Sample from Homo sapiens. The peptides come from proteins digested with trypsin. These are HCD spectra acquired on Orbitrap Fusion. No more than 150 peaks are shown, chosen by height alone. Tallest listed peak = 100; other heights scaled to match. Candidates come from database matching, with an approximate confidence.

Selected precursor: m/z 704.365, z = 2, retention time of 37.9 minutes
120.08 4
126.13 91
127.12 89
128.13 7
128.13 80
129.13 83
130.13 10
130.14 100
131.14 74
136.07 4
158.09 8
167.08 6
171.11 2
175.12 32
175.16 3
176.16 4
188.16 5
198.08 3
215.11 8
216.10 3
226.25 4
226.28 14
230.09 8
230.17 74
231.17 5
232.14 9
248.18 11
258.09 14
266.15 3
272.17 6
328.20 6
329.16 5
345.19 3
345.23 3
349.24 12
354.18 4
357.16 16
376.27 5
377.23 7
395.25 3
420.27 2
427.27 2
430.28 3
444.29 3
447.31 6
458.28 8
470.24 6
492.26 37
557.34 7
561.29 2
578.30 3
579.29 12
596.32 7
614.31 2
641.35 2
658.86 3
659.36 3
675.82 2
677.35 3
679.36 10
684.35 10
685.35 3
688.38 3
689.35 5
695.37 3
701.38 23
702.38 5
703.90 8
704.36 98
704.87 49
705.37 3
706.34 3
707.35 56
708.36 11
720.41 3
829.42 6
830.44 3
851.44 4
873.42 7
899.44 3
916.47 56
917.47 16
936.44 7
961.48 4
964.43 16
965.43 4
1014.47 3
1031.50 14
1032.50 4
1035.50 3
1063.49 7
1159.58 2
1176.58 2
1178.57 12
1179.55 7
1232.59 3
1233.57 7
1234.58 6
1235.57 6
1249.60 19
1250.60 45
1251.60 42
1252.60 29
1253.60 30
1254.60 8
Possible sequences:
#1 [+229.1629]-FDSQPC[+57.0215]VLGR (99%)
Formula: C58[13C]4H99N16[15N]O18S
Monoisotopic mass: 1406.7179 Da
Matched intensity: 76%
Backbone bonds with an ion: 8 of 9
Protein match: Butyrophilin subfamily 2 member A1 (BTN2A1, Q7KYR7)
Position in protein: 369-378
Protein's organism: Homo sapiens
Order taken from the database: P5-C6
Interpreted peaks: 175.12 y1, 232.14 y2, 345.23 y3, 444.29 y4, 701.38 y6, 829.42 y7, 916.47 y8, 1031.50 y9, 377.23 b1, 492.26 b2, 579.29 b3, 707.35 b4, 964.43 b6, 1063.49 b7, 1176.58 b8, 158.09 y1-NH3, 215.11 y2-NH3, 328.20 y3-NH3, 427.27 y4-NH3, 684.35 y6-NH3, 899.44 y8-NH3, 1014.47 y9-NH3, 561.29 b3-H2O, 689.35 b4-H2O, 349.24 a1, 679.36 a4, 936.44 a6, 695.37 prec-H2O^2, 704.36 prec^2, 198.08 int SQ-H2O, 216.10 int SQ, 230.09 int PC[+57.0215]-CO, 258.09 int PC[+57.0215], 357.16 int PC[+57.0215]V, 470.24 int PC[+57.0215]VL, 120.08 immonium F, 230.17 whole tag, 126.13 tag reporter, 127.12 tag reporter, 128.13 tag reporter, 128.13 tag reporter, 129.13 tag reporter, 130.13 tag reporter, 130.14 tag reporter, 131.14 tag reporter, 231.17 whole tag M+1, 702.38 y6 M+1, 704.87 prec^2 M+1, 705.37 prec^2 M+2, 708.36 b4 M+1, 917.47 y8 M+1, 965.43 b6 M+1, 1032.50 y9 M+1